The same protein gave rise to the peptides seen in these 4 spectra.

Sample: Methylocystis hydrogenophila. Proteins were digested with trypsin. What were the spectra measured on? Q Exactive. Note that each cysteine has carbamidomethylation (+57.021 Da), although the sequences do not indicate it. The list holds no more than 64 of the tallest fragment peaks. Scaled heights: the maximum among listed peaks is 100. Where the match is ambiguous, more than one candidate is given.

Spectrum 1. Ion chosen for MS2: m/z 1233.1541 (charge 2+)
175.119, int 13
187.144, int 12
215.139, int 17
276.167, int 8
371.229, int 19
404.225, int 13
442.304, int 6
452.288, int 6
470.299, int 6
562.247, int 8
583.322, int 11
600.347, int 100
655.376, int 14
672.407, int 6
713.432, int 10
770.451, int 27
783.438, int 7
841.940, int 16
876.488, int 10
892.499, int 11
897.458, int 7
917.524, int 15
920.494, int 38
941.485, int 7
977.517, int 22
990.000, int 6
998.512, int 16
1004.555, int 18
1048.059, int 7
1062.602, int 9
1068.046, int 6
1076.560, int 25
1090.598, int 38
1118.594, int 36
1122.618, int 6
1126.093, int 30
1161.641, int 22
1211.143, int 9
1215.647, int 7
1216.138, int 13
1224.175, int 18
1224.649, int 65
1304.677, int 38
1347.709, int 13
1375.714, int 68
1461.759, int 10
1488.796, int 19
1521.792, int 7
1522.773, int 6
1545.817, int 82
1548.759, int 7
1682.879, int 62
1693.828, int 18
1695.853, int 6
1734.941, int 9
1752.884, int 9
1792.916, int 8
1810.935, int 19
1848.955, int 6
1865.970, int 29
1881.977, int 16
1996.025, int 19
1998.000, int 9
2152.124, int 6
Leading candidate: TIVGVNAQHGIAWNSFGLPVQTR
Chance of being right: 0.99
Marked peaks:
175.119, int 13 <y1>
187.144, int 12 <a2>
215.139, int 17 <b2>
276.167, int 8 <y2>
371.229, int 19 <b4>
404.225, int 13 <y3>
442.304, int 6 <a5>
452.288, int 6 <b5-H2O>
470.299, int 6 <b5>
562.247, int 8 <none>
583.322, int 11 <y5-NH3>
600.347, int 100 <y5>
655.376, int 14 <b7>
672.407, int 6 <none>
713.432, int 10 <y6>
770.451, int 27 <y7>
783.438, int 7 <b8>
841.940, int 16 <y15++>
876.488, int 10 <none>
892.499, int 11 <a9>
897.458, int 7 <y16-NH3++>
917.524, int 15 <y8>
920.494, int 38 <b9>
941.485, int 7 <y17++>
977.517, int 22 <b10>
990.000, int 6 <y18-NH3++>
998.512, int 16 <y18++>
1004.555, int 18 <y9>
1048.059, int 7 <none>
1062.602, int 9 <a11>
1068.046, int 6 <y20-NH3++>
1076.560, int 25 <y20++>
1090.598, int 38 <b11>
1118.594, int 36 <y10>
1122.618, int 6 <none>
1126.093, int 30 <y21++>
1161.641, int 22 <b12>
1211.143, int 9 <none>
1215.647, int 7 <none>
1216.138, int 13 <none>
1224.175, int 18 <none>
1224.649, int 65 <prec-NH3++>
1304.677, int 38 <y11>
1347.709, int 13 <b13>
1375.714, int 68 <y12>
1461.759, int 10 <b14>
1488.796, int 19 <y13>
1521.792, int 7 <none>
1522.773, int 6 <none>
1545.817, int 82 <y14>
1548.759, int 7 <none>
1682.879, int 62 <y15>
1693.828, int 18 <none>
1695.853, int 6 <b16>
1734.941, int 9 <none>
1752.884, int 9 <b17>
1792.916, int 8 <y16-H2O>
1810.935, int 19 <y16>
1848.955, int 6 <b18-NH3>
1865.970, int 29 <b18>
1881.977, int 16 <y17>
1996.025, int 19 <y18>
1998.000, int 9 <none>
2152.124, int 6 <y20>

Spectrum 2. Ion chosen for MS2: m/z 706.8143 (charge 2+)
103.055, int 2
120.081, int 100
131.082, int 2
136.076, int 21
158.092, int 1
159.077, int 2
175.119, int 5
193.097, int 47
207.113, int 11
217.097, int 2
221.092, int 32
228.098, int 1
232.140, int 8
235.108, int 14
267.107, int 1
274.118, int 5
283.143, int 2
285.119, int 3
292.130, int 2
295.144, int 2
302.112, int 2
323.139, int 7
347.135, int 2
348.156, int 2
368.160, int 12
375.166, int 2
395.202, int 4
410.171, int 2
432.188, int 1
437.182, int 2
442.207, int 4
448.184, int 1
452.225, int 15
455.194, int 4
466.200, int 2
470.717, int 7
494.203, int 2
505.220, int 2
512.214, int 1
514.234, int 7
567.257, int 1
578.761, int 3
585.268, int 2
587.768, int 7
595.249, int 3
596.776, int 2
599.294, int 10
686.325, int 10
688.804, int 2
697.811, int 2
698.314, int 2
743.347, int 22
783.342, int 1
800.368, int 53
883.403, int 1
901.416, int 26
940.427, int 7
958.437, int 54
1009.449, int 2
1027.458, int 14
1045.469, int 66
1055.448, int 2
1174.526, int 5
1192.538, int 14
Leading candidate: GYFSGTGGSFGYGR
Chance of being right: 0.99
Marked peaks:
103.055, int 2 <none>
120.081, int 100 <immonium F>
131.082, int 2 <internal GT-CO>
136.076, int 21 <immonium Y>
158.092, int 1 <y1-NH3>
159.077, int 2 <internal GT>
175.119, int 5 <y1>
193.097, int 47 <a2>
207.113, int 11 <internal FS-CO>
217.097, int 2 <internal FS-H2O>
221.092, int 32 <b2>
228.098, int 1 <none>
232.140, int 8 <y2>
235.108, int 14 <internal FS>
267.107, int 1 <none>
274.118, int 5 <internal FSG-H2O>
283.143, int 2 <none>
285.119, int 3 <none>
292.130, int 2 <internal FSG>
295.144, int 2 <none>
302.112, int 2 <none>
323.139, int 7 <none>
347.135, int 2 <none>
348.156, int 2 <none>
368.160, int 12 <b3>
375.166, int 2 <none>
395.202, int 4 <y3>
410.171, int 2 <none>
432.188, int 1 <none>
437.182, int 2 <b4-H2O>
442.207, int 4 <y9-H2O++>
448.184, int 1 <none>
452.225, int 15 <y4>
455.194, int 4 <b4>
466.200, int 2 <none>
470.717, int 7 <y10-H2O++>
494.203, int 2 <b5-H2O>
505.220, int 2 <none>
512.214, int 1 <b5>
514.234, int 7 <y11-H2O++>
567.257, int 1 <none>
578.761, int 3 <none>
585.268, int 2 <none>
587.768, int 7 <y12-H2O++>
595.249, int 3 <b6-H2O>
596.776, int 2 <y12++>
599.294, int 10 <y5>
686.325, int 10 <y6>
688.804, int 2 <none>
697.811, int 2 <prec-H2O++>
698.314, int 2 <prec-H2O++ isotope>
743.347, int 22 <y7>
783.342, int 1 <y8-NH3>
800.368, int 53 <y8>
883.403, int 1 <y9-H2O>
901.416, int 26 <y9>
940.427, int 7 <y10-H2O>
958.437, int 54 <y10>
1009.449, int 2 <none>
1027.458, int 14 <y11-H2O>
1045.469, int 66 <y11>
1055.448, int 2 <none>
1174.526, int 5 <y12-H2O>
1192.538, int 14 <y12>

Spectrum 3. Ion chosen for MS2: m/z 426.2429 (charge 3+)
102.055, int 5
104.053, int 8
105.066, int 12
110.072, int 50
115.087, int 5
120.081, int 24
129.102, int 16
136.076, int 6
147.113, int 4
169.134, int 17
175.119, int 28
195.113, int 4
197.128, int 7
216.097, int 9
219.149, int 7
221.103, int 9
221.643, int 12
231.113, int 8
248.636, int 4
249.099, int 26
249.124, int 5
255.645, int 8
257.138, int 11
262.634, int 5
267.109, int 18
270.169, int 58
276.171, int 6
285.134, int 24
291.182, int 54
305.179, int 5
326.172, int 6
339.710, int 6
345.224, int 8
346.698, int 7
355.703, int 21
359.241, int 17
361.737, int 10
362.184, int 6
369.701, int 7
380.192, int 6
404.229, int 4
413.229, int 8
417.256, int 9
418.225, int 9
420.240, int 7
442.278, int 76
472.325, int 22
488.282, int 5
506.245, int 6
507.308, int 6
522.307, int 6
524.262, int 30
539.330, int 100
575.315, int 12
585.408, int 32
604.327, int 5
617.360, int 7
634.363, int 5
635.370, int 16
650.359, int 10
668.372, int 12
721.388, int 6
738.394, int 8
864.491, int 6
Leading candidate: HFKPVEPPAVR
Chance of being right: 0.99
Marked peaks:
102.055, int 5 <immonium E>
104.053, int 8 <none>
105.066, int 12 <none>
110.072, int 50 <immonium H>
115.087, int 5 <none>
120.081, int 24 <immonium F>
129.102, int 16 <none>
136.076, int 6 <none>
147.113, int 4 <none>
169.134, int 17 <internal PV-CO>
175.119, int 28 <y1>
195.113, int 4 <internal PP>
197.128, int 7 <internal PV>
216.097, int 9 <none>
219.149, int 7 <none>
221.103, int 9 <none>
221.643, int 12 <y4++>
231.113, int 8 <none>
248.636, int 4 <none>
249.099, int 26 <none>
249.124, int 5 <none>
255.645, int 8 <b4++>
257.138, int 11 <a2>
262.634, int 5 <none>
267.109, int 18 <none>
270.169, int 58 <y5++>
276.171, int 6 <internal FK>
285.134, int 24 <b2>
291.182, int 54 <none>
305.179, int 5 <b5++>
326.172, int 6 <internal PVE>
339.710, int 6 <none>
345.224, int 8 <y3>
346.698, int 7 <none>
355.703, int 21 <none>
359.241, int 17 <none>
361.737, int 10 <none>
362.184, int 6 <none>
369.701, int 7 <b6++>
380.192, int 6 <none>
404.229, int 4 <none>
413.229, int 8 <b3>
417.256, int 9 <none>
418.225, int 9 <b7++>
420.240, int 7 <prec-H2O+++>
442.278, int 76 <y4>
472.325, int 22 <none>
488.282, int 5 <y9-NH3++>
506.245, int 6 <none>
507.308, int 6 <none>
522.307, int 6 <y5-NH3>
524.262, int 30 <none>
539.330, int 100 <y5>
575.315, int 12 <none>
585.408, int 32 <none>
604.327, int 5 <none>
617.360, int 7 <none>
634.363, int 5 <none>
635.370, int 16 <none>
650.359, int 10 <y6-H2O>
668.372, int 12 <y6>
721.388, int 6 <none>
738.394, int 8 <b6>
864.491, int 6 <y8>

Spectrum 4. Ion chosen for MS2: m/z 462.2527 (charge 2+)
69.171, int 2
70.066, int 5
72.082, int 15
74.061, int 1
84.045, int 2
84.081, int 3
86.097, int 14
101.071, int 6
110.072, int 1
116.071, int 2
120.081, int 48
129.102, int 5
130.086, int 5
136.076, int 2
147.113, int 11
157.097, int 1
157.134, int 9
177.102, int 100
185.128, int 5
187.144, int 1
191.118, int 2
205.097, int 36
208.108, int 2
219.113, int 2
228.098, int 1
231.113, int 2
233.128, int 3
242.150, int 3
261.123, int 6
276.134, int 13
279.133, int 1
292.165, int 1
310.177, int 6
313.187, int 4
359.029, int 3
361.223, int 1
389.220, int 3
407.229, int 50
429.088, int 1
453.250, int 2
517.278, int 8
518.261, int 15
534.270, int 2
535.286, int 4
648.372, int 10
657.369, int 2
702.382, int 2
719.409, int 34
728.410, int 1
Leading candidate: GFAIQPYK
Chance of being right: 0.99
Marked peaks:
69.171, int 2 <none>
70.066, int 5 <immonium P>
72.082, int 15 <none>
74.061, int 1 <none>
84.045, int 2 <immonium Q-NH3>
84.081, int 3 <immonium K-NH3>
86.097, int 14 <immonium L/I>
101.071, int 6 <immonium Q>
110.072, int 1 <none>
116.071, int 2 <none>
120.081, int 48 <immonium F>
129.102, int 5 <y1-H2O>
130.086, int 5 <y1-NH3>
136.076, int 2 <immonium Y>
147.113, int 11 <y1>
157.097, int 1 <none>
157.134, int 9 <internal AI-CO>
177.102, int 100 <a2>
185.128, int 5 <internal AI>
187.144, int 1 <none>
191.118, int 2 <internal FA-CO>
205.097, int 36 <b2>
208.108, int 2 <none>
219.113, int 2 <internal FA>
228.098, int 1 <none>
231.113, int 2 <none>
233.128, int 3 <internal PY-CO>
242.150, int 3 <internal IQ>
261.123, int 6 <internal PY>
276.134, int 13 <b3>
279.133, int 1 <none>
292.165, int 1 <y2-H2O>
310.177, int 6 <y2>
313.187, int 4 <internal AIQ>
359.029, int 3 <none>
361.223, int 1 <a4>
389.220, int 3 <b4>
407.229, int 50 <y3>
429.088, int 1 <none>
453.250, int 2 <prec-H2O++>
517.278, int 8 <b5>
518.261, int 15 <y4-NH3>
534.270, int 2 <none>
535.286, int 4 <y4>
648.372, int 10 <y5>
657.369, int 2 <none>
702.382, int 2 <y6-NH3>
719.409, int 34 <y6>
728.410, int 1 <none>

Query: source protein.
TonB-dependent receptor (EHO51_01055, A0A3G8M1A0, Methylocystis rosea).

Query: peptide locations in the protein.
GYFSGTGGSFGYGR (203-216), GFAIQPYK (217-224), TIVGVNAQHGIAWNSFGLPVQTR (364-386), HFKPVEPPAVR (773-783).

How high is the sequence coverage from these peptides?
56 of the 807 residues, or 7%.